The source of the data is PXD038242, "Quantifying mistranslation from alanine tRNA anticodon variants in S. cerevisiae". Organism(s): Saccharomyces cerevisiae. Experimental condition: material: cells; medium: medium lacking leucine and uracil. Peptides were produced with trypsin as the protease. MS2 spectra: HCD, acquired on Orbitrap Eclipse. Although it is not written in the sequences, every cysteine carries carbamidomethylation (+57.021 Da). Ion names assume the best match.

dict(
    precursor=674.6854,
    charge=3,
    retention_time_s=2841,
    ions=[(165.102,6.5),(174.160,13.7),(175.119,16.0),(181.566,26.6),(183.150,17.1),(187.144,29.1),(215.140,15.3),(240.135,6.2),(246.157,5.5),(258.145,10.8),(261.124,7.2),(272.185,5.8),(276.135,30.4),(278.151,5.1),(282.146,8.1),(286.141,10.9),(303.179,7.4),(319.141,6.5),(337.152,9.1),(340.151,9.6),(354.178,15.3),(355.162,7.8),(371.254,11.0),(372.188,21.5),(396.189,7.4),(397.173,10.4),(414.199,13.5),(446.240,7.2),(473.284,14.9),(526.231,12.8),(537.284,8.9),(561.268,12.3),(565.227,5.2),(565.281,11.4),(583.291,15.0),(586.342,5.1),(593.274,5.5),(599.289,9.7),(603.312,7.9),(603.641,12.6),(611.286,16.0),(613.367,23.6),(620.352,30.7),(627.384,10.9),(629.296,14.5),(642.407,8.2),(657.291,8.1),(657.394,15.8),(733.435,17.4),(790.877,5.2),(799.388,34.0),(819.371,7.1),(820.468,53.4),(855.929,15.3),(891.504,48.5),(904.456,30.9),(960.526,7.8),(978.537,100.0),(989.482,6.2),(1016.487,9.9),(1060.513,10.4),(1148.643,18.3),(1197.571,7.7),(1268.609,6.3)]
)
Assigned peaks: 175.119: y1 | 187.144: a2 | 215.140: b2 | 599.289: y10 2+ | 790.877: y14-NH3 2+ | 799.388: y14 2+ | 819.371: y7 | 855.929: y15 2+ | 904.456: y16 2+ | 989.482: y8 | 1060.513: y9 | 1197.571: y10 | 1268.609: y11
Best match: TIPLSELAHAK(+42.01)NNSNNTR
Probability correct: 99%
PTMs: acetylation on K11
Elemental formula: C84H140N28O30
Precursor mass error: +2.6 ppm
Explained intensity: 20%
Cleavages seen: 9 of 17
From protein: Eukaryotic translation initiation factor 4B (TIF3, P34167)
Residues: 47-64
Neutral mass: 2021.034 Da
Peptide ends: one end was not made by the enzyme
Residues whose order the peaks leave open: T1-I2, S5-L7, N12-T17